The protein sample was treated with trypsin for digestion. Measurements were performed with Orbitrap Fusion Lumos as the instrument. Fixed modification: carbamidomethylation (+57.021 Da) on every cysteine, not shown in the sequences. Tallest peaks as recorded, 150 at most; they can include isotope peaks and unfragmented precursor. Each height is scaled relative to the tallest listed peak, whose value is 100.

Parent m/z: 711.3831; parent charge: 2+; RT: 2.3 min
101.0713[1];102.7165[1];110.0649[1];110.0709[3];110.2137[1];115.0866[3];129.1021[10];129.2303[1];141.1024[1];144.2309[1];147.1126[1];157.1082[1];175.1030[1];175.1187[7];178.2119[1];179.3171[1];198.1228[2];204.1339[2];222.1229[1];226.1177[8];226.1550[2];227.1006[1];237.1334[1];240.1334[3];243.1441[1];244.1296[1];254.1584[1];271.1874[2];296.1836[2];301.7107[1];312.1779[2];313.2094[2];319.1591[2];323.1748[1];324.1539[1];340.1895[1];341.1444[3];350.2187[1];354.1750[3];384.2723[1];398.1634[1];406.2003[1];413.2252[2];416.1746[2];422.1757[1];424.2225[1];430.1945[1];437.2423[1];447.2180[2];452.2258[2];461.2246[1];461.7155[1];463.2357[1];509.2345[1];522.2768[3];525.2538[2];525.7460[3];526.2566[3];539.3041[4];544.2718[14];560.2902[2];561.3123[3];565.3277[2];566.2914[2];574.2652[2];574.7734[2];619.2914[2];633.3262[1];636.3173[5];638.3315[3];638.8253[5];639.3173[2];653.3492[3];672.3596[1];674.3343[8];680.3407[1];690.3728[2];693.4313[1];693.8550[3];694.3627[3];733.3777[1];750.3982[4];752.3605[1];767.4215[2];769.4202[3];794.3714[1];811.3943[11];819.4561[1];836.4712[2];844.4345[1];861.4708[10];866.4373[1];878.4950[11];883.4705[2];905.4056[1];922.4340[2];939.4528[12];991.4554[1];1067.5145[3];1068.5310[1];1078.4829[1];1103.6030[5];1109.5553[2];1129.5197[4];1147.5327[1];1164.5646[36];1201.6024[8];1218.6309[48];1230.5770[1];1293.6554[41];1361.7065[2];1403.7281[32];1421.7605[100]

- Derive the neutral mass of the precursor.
  Neutral mass = 2 × (m/z − 1.00728) = 1420.752 Da.

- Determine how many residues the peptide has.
  It has 12 residues.

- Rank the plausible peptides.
  RRPENPKPQDGK
Match confidence: near certain

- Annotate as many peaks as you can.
  immonium Q (101.0713), y(1)-18 (129.1021), y(1) (147.1126), y(2) (204.1339), b(2)-17 (296.1836), b(2) (313.2094), y(3) (319.1591), int PEN (341.1444), int PQDG (398.1634), y(4)-17 (430.1945), y(4) (447.2180), b(4)-17 (522.2768), y(5)-18 (526.2566), b(4) (539.3041), y(5) (544.2718), int PENPK (566.2914), y(11)(2+) (633.3262), b(5)-17 (636.3173), b(11)(2+) (638.3315), b(5) (653.3492), y(6) (672.3596), b(6)-17 (733.3777), b(6) (750.3982), y(7) (769.4202), b(7)-17 (861.4708), y(8)-17 (866.4373), b(7) (878.4950), y(8) (883.4705), b(9) (1103.6030), y(10) (1109.5553), b(10)-17 (1201.6024), b(10) (1218.6309), parent (1421.7605)

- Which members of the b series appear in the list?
  b2, b4, b5, b6, b7, b9, b10 and b11.

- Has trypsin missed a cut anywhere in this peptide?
  missed=1; after R1.